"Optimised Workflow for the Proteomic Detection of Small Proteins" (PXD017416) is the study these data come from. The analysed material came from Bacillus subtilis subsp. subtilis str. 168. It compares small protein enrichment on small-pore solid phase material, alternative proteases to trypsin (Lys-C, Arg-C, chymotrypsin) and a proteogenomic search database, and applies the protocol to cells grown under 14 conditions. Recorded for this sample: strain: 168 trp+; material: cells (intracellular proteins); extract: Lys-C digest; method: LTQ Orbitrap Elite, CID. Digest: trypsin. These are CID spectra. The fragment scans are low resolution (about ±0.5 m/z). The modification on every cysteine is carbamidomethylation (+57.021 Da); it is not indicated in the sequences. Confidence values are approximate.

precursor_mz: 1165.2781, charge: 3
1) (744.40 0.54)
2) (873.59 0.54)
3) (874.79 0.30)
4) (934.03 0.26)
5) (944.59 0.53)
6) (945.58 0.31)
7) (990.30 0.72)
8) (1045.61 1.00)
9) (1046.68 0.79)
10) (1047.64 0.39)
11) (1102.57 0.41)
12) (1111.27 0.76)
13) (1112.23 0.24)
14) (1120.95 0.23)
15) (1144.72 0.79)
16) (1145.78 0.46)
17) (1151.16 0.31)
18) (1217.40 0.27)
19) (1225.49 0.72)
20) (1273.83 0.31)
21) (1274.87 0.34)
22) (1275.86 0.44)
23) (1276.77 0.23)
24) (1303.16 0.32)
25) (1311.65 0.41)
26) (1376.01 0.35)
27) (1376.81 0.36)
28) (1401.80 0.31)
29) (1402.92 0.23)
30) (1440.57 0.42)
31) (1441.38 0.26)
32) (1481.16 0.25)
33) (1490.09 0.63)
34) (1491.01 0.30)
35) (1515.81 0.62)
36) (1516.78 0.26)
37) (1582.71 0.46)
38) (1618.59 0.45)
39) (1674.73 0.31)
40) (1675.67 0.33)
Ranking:
1) GAM[+15.9949]RVPTPNVSLVDLVAELNQEVTAEEVNAALK 90%
Mods: oxidation on M3 | Elemental formula: C150H253N41O52S | Explained intensity: 71% | Backbone bonds with an ion: 12 of 32 | Neutral mass: 3492.812 Da | Cleavage: one end was not made by the enzyme | Stretches of unproven order: G1-L19, N29-A30, A31-L32
What each peak is: 1045.61: y10, 1144.72: y11, 1046.68: y10 iso1, 1111.27: b21++, 990.30: b19++, 1225.49: b23++, 1490.09: b28++, 1515.81: y14, 744.40: y7, 873.59: y8, 944.59: y9, 1145.78: y11 iso1, 1582.71: b30++, 1275.86: b24++, 1440.57: b27++, 1311.65: b25++, 1376.01: b26++, 1273.83: y12, 1674.73: b32++, 945.58: y9 iso1, 1401.80: y13, 1516.78: y14 iso1, 1481.16: b28-H2O++ or b28-NH3++, 1402.92: y13 iso1